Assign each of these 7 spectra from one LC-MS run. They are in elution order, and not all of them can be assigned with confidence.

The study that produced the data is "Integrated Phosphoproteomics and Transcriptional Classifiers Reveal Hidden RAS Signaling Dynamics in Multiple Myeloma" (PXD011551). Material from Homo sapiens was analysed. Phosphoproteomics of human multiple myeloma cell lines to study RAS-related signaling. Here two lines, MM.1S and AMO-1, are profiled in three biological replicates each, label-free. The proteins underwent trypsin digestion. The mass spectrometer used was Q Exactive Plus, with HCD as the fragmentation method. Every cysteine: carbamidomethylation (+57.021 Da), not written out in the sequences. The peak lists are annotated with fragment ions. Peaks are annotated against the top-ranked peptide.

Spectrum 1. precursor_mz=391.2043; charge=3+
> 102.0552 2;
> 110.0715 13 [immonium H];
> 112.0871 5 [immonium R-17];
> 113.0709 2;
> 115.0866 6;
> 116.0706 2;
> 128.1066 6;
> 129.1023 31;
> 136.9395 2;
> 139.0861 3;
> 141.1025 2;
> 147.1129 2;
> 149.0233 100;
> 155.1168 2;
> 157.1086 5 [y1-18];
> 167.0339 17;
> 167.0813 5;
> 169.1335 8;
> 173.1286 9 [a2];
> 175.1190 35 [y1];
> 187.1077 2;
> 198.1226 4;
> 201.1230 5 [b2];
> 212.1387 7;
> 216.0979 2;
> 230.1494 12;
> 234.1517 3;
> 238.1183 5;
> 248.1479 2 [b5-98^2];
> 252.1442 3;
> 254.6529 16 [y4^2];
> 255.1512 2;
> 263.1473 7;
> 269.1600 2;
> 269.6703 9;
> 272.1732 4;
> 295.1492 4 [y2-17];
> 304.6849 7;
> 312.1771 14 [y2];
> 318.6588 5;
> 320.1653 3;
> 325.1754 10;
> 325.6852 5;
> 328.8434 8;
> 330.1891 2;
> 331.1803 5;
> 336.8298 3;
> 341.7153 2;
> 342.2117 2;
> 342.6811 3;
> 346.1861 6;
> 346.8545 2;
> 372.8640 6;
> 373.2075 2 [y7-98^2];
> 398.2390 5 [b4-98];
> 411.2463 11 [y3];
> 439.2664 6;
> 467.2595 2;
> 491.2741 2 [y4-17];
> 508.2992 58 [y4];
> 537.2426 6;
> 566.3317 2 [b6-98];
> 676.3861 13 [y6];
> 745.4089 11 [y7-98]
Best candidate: VTKS[+79.9663]PAPVHR
Conf.: 0.99
Share of listed intensity explained: 39%
From protein: Eukaryotic translation initiation factor 4E transporter (EIF4ENIF1, Q9NRA8)

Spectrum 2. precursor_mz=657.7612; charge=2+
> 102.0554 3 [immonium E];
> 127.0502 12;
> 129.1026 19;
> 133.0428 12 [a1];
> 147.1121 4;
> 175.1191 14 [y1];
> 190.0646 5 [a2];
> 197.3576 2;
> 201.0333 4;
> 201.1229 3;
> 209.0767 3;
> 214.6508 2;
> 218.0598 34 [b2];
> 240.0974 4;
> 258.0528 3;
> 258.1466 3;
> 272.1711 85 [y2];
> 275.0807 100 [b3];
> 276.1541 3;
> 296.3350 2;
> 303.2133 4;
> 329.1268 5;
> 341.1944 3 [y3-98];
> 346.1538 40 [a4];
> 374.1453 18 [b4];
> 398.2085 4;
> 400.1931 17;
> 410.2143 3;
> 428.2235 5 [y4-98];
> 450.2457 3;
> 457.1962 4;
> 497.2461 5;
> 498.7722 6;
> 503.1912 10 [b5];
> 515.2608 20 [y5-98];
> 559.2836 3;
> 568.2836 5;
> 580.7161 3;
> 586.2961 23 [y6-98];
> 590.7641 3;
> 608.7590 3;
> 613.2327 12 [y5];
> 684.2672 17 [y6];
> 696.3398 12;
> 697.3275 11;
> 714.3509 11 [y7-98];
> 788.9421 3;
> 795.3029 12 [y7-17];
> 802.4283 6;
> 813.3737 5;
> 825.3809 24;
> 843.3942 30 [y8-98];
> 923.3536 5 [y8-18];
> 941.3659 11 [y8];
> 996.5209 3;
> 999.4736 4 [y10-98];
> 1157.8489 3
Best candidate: CGGVEQASSS[+79.9663]PR
Conf.: 0.98
Share of listed intensity explained: 70%
From protein: Zinc finger MYM-type protein 4 (ZMYM4, Q5VZL5)

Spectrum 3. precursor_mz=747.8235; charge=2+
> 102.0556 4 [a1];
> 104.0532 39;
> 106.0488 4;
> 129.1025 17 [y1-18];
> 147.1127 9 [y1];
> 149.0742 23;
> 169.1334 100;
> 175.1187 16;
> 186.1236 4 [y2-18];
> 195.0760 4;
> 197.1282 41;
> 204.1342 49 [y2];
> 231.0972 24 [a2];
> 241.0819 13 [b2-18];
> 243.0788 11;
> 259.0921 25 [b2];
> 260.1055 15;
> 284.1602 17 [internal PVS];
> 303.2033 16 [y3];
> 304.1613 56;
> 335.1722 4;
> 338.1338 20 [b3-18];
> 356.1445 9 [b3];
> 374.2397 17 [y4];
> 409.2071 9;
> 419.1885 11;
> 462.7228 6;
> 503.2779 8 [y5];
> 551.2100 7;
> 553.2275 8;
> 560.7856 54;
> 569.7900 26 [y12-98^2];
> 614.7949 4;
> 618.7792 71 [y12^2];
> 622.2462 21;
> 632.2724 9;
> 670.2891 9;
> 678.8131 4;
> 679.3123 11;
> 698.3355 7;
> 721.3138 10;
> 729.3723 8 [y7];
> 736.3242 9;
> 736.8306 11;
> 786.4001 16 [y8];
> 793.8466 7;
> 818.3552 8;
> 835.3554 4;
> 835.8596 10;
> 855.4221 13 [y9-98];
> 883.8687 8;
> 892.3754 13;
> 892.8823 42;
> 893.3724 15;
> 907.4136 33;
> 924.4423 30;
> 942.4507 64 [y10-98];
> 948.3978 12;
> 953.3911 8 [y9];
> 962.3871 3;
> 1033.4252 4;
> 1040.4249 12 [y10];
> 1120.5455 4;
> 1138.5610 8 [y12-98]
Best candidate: EEPVSS[+79.9663]GPEEAVGK
Conf.: 0.98
Share of listed intensity explained: 40%
From protein: Nucleolar protein 56 (NOP56, O00567)

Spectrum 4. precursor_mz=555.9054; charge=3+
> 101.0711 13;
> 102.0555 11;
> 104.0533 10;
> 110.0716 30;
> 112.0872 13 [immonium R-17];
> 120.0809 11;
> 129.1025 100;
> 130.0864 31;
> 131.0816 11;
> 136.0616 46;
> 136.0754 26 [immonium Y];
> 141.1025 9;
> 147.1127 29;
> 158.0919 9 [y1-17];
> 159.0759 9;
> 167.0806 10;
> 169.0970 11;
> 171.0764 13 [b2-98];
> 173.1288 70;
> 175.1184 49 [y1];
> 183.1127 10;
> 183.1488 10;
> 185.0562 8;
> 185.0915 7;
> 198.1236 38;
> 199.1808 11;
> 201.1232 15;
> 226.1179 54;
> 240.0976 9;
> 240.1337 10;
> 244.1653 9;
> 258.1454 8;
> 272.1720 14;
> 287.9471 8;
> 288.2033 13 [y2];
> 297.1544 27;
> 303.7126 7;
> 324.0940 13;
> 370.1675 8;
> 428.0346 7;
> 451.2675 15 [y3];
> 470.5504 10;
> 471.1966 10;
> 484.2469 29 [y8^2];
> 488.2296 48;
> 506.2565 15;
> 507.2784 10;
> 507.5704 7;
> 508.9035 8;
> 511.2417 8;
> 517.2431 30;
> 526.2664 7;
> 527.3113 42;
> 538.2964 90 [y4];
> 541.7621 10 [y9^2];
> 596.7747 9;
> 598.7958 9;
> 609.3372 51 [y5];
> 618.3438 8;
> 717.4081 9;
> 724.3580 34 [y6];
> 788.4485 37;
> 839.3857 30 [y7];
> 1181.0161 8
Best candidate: S[+79.9663]TSDLDKDDASYLR
Conf.: 0.50
Alternative assignments: ST[+79.9663]SDLDKDDASYLR (confidence 0.35); STS[+79.9663]DLDKDDASYLR (confidence 0.10)
The site of the modification is ambiguous.
From protein: Centrosomal protein of 192 kDa (CEP192, Q8TEP8)

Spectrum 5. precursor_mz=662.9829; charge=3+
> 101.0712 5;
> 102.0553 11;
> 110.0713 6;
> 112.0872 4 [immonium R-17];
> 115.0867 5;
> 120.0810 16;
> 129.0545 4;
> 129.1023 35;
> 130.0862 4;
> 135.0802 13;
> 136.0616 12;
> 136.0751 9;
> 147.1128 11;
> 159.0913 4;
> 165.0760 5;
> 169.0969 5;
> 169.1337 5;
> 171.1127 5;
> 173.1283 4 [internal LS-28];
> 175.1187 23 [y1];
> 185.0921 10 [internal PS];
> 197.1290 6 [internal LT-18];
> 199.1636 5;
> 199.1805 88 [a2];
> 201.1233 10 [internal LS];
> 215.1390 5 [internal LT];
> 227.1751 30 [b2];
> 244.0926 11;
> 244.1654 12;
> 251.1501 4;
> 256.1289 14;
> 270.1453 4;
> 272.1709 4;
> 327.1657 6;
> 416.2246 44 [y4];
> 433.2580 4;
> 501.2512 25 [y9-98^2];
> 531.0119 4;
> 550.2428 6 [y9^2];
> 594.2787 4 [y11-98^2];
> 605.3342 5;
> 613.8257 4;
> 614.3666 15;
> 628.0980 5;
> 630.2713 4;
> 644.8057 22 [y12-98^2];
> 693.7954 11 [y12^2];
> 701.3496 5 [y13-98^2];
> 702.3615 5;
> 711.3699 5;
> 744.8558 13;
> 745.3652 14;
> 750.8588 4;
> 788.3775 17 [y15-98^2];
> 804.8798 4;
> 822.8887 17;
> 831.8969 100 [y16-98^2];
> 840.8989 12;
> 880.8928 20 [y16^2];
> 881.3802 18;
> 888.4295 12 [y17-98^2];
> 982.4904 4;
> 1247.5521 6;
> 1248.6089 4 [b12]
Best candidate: LLSSSLTADCSLRS[+79.9663]PSGR
Conf.: 0.85
Alternative assignments: LLSSSLTADCS[+79.9663]LRSPSGR (confidence 0.10)
The site of the modification is ambiguous.
Share of listed intensity explained: 56%
From protein: N-alpha-acetyltransferase 30 (NAA30, Q147X3)

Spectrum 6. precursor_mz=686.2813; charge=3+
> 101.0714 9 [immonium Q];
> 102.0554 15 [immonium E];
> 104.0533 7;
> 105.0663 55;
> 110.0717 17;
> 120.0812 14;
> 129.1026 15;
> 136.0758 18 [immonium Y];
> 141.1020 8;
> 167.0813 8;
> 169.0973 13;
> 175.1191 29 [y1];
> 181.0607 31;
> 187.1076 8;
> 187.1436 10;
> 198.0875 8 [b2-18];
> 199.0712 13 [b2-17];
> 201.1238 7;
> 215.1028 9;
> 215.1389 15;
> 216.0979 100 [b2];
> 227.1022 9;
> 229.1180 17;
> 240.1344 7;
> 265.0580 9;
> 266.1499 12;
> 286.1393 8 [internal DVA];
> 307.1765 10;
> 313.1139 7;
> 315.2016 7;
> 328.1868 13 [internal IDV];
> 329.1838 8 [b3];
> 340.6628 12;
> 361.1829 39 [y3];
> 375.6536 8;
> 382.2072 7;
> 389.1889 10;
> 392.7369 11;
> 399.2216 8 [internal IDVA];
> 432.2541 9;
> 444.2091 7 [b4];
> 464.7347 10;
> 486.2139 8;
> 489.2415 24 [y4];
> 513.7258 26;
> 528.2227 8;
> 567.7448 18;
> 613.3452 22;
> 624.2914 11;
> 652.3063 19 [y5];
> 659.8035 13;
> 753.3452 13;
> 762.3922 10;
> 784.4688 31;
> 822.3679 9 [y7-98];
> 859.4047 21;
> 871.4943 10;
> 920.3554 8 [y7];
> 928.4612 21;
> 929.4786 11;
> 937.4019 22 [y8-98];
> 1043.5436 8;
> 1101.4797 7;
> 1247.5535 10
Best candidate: SQIDVALS[+79.9663]QDS[+79.9663]TYQGER
Conf.: 0.95
Share of listed intensity explained: 37%
From protein: Regulator of nonsense transcripts 1 (UPF1, Q92900)

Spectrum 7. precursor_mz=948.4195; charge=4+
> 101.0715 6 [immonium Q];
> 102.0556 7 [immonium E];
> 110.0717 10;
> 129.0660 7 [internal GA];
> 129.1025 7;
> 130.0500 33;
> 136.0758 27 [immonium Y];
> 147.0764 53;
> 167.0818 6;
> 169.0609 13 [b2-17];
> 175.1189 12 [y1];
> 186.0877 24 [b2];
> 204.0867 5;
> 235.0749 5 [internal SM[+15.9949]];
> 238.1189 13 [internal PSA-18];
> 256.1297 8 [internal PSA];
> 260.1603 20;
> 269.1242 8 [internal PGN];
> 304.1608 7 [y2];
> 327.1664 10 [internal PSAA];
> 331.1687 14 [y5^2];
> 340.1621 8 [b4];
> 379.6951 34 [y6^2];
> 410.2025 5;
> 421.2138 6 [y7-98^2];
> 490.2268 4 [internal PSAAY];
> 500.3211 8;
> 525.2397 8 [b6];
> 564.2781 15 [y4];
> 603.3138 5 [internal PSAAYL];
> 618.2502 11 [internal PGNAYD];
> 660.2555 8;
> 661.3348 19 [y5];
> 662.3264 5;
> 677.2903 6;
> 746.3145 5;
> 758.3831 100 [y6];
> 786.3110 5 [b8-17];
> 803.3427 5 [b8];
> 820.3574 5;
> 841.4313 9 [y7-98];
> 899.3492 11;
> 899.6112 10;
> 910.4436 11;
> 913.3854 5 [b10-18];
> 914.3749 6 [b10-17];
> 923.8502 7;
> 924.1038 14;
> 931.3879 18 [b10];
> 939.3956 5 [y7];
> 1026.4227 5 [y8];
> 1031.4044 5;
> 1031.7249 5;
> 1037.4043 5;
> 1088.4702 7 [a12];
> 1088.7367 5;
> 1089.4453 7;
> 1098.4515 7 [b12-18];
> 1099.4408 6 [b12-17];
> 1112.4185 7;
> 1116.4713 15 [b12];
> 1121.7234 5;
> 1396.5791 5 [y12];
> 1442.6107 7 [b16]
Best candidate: GQPGNAYDGAGQPSAAYLSM[+15.9949]SQGAVANANST[+79.9663]PPPYER
Conf.: 0.90
Share of listed intensity explained: 64%
From protein: RNA-binding protein 14 (RBM14, Q96PK6)